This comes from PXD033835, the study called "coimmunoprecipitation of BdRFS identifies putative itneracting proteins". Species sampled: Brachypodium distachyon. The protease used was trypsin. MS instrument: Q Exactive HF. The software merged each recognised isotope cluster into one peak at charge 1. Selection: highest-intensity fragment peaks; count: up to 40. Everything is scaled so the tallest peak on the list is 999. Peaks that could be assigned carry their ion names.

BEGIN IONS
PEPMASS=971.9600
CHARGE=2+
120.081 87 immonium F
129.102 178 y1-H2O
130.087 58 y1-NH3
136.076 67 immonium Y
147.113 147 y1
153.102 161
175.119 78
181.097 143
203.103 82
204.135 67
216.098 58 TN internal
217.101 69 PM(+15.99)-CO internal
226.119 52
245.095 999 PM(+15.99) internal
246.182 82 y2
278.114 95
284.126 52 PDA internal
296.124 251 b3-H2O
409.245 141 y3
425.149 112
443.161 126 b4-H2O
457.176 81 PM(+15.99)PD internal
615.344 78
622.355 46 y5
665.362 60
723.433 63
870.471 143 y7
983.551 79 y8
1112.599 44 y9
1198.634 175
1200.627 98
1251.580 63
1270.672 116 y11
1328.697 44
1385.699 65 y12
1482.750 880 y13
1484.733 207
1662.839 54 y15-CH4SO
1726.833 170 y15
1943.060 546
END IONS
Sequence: ESPM(+15.99)PDASELFTNVYVK - near certain, 99%
Modified residues: oxidation on M4 | Chemical formula: C86H131N19O30S | Monoisotopic mass: 1941.9030 Da | Bonds covered: 11 of 16 | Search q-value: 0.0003 | Precursor neutral mass: 1941.905 Da